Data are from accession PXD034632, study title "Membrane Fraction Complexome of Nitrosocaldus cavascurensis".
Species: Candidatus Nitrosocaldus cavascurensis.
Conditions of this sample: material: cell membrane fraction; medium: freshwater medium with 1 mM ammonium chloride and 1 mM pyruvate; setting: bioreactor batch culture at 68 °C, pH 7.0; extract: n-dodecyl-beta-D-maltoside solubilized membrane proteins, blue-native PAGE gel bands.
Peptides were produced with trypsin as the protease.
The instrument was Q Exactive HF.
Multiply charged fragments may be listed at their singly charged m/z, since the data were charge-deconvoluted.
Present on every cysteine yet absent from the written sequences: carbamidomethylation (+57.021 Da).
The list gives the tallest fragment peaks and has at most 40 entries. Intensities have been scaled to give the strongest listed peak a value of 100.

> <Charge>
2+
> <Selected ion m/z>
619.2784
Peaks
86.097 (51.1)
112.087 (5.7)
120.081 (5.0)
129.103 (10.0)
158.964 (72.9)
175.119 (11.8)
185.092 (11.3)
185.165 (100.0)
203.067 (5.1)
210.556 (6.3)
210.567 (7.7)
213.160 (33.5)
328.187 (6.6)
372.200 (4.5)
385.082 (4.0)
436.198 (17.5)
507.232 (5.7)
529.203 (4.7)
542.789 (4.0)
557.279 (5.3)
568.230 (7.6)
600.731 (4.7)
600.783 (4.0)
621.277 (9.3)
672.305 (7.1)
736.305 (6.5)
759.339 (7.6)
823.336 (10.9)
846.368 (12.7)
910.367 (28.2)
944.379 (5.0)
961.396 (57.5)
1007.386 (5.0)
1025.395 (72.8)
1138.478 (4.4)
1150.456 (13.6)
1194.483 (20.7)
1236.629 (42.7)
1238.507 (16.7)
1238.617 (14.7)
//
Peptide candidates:
1. VIDSSDNAGM[+15.9949]GR (confidence 0.99)
Modifications: oxidation on M10
Chemical formula: C47H80N16O21S
Theoretical neutral mass: 1236.5405 Da
Mass error: +1.4 ppm
Share of listed intensity explained: 65%
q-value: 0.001
Protein's organism: Candidatus Nitrosocaldus
Neutral mass: 1236.542 Da
Peak labels: immonium L/I 86.10, immonium R-NH3 112.09, y1 175.12, a2 185.17, internal DS 203.07, b2 213.16, b3 328.19, y4-CH4SO 372.20, y4 436.20, y5 507.23, y6-CH4SO 557.28, y6 621.28, y7-CH4SO 672.31, y7 736.31, y8-CH4SO 759.34, y8 823.34, y9-CH4SO 846.37, y9 910.37, y10-CH4SO 961.40, y10-H2O 1007.39, y10 1025.40, y11 1138.48